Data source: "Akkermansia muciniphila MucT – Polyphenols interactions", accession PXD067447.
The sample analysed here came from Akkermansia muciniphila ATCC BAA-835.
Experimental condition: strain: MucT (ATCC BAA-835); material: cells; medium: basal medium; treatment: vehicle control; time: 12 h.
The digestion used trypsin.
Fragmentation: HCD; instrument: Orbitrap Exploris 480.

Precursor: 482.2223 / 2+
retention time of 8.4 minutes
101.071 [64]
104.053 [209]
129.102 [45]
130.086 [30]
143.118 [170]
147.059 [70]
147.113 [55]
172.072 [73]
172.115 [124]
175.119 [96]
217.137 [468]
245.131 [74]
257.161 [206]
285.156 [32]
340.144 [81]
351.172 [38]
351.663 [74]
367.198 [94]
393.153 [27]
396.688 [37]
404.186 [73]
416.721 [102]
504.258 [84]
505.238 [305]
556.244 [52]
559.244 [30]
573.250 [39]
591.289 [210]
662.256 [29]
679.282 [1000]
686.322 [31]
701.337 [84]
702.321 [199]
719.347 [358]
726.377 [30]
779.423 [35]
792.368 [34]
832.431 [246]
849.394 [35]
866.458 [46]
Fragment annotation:
* 175.119 = y1 +R
* 404.186 = y3 +ND
* 505.238 = y4 +T
* 679.282 = y5 +C[Propionamide]
* 340.144 = y5²⁺
* 792.368 = y6 +I
* 396.688 = y6²⁺
* 849.394 = y7 +G
* 172.072 = b3 +GGG
* 285.156 = b4 +I
* 662.256 = y5-NH3
* 257.161 = a4
Proposed peptide: GGGIC[Propionamide]TNDR - 90%
Mods: propionamide on C5 | Calculated mass: 962.4240 Da | Cleavages seen: 6 of 8 | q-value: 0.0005 | From protein: Tryptophanase (Amuc_1995, B2UP35) | Position in protein: 277-285 | Measured neutral mass: 962.430 Da | Order not fixed by the main ion series: N7-D8